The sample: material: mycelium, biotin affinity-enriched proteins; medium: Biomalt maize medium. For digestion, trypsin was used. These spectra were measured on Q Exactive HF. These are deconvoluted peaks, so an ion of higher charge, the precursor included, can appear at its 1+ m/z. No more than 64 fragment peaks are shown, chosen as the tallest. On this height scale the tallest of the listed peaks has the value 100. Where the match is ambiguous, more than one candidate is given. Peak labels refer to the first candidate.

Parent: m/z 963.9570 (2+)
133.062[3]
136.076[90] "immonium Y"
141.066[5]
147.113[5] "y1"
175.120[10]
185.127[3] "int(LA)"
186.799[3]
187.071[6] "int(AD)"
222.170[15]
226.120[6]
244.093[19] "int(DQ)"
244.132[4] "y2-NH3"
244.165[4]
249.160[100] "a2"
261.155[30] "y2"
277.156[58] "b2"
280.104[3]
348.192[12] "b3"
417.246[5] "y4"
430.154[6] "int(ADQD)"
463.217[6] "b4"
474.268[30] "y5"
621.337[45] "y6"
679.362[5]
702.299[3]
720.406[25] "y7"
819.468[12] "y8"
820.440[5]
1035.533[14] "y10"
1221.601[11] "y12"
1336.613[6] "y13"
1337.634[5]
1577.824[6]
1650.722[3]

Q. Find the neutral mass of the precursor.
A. 1925.899 Da, from (m/z − 1.00728) × 2.

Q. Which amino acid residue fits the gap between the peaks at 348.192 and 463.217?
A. Difference 115.025, in line with aspartate (D) (residue mass 115.027).

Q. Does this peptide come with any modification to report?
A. No modification to report.

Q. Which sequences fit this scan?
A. YLADQDGESEVVFGGVNK
Confidence in the match: 99%

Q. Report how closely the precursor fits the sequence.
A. Taking 963.9576 as the calculated m/z, the error equals -0.6 ppm.

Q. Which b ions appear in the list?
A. b2, b3 and b4.